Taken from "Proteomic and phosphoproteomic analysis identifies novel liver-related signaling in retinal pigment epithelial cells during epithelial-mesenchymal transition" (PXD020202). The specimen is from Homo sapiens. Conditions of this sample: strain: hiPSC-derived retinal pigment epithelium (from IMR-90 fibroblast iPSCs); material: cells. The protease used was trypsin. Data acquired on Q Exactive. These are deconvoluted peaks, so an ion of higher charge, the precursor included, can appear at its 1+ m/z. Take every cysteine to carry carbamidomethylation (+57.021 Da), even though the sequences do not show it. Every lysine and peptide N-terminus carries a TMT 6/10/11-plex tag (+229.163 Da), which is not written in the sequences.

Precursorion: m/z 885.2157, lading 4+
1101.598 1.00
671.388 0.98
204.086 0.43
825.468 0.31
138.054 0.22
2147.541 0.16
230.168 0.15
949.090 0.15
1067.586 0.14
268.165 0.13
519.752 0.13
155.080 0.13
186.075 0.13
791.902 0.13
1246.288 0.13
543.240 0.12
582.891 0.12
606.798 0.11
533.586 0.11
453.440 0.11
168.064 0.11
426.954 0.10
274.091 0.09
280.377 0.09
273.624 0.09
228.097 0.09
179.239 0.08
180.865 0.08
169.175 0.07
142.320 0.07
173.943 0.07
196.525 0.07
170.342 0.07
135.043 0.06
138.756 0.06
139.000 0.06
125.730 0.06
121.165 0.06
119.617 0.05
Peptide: LQAEPGIEAPSGTEAGALLLCEPAGPVYTAGLR
Certainty: 60%
Measured neutral mass: 3536.834 Da
Peak labels: 1101.598: y11, 671.388: b4, 825.468: b6, 230.168: tag ion, 1067.586: b8, 268.165: internal PGI, 543.240: internal PSGTEA